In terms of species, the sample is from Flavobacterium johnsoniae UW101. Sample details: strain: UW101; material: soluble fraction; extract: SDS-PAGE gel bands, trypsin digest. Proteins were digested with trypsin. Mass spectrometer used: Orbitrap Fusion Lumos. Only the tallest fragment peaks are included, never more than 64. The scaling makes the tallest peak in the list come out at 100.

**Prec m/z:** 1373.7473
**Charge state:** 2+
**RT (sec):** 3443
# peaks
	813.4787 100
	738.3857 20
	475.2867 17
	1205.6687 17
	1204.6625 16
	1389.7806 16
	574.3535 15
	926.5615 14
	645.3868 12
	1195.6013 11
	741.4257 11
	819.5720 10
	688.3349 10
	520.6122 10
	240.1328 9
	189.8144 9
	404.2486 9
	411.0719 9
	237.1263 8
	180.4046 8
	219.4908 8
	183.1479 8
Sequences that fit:
- LNASGVM(+15.99)PIIFAQAIMFIPAAVAGLSK - 85%
Modifications: oxidation on M7 | Chemical formula: C127H208N30O33S2 | Monoisotopic mass: 2745.4962 Da | Precursor mass error: -5.9 ppm | Intensity explained: 60% | Bond coverage: 7 of 26 | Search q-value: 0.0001 | Protein match: Protein translocase subunit SecY (secY, A5FN01) | Location: 273-299 | Taxon: Flavobacterium johnsoniae | Observed mass: 2745.480 Da
Peak labels: 240.1328: internal PAA | 404.2486: y(4) | 475.2867: y(5) | 574.3535: y(6) | 645.3868: y(7) | 813.4787: y(9) | 926.5615: y(10) | 1204.6625: y(12) | 1205.6687: y(12) isotope